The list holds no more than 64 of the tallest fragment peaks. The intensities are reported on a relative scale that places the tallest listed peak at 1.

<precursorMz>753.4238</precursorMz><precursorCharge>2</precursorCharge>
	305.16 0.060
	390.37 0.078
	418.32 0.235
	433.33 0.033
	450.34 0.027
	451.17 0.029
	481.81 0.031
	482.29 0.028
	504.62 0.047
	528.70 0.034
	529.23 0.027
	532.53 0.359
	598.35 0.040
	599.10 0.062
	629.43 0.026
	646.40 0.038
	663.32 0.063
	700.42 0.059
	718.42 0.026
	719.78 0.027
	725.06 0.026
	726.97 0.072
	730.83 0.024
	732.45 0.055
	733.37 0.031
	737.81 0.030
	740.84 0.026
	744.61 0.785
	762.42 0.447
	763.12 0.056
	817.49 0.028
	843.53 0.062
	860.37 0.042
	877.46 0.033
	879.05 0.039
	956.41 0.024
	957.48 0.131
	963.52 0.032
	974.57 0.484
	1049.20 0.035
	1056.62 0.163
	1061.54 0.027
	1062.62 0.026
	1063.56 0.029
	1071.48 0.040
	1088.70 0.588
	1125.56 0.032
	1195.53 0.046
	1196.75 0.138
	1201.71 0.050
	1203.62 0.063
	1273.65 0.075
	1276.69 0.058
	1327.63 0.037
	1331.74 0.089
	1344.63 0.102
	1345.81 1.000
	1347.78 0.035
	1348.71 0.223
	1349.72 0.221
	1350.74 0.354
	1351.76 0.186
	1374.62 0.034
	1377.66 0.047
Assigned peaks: 450.34 y3 +FQR, 663.32 y5 +NV, 762.42 y6 +V, 877.46 y7 +D, 974.57 y8 +P, 1088.70 y9 +N, 418.32 b1 +(tmtpro)-L, 532.53 b2 +N, 629.43 b3 +P, 843.53 b5 +DV, 1056.62 b7 +NV, 1203.62 b8 +F, 1331.74 b9 +Q, 433.33 y3-NH3, 646.40 y5-NH3, 860.37 y7-NH3, 1071.48 y9-NH3, 390.37 a1, 957.48 b6 or y8-NH3, 744.61 prec-H2O²⁺
Possible identities:
- (tmtpro)-LNPDVNVFQR (99%)
Mods: a TMTpro tag on the N-terminus | Formula: C61[13C]7H109N17[15N]2O19 | Theoretical neutral mass: 1504.8323 Da | Mass error: +0.5 ppm | Backbone bonds with an ion: 8 of 9 | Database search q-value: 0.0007 | Protein's organism: Mus musculus

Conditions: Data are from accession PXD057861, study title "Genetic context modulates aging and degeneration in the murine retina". organism=Mus musculus. Experimental condition: material: retina; mixed conditions: nine mouse strains at 4, 12 and 18 months, both sexes, plus pooled carrier channel. The peptides result from digestion with trypsin. Mass spectrometer Orbitrap Eclipse, fragmentation CID. MS2 resolution: low (0.5 m/z tolerance).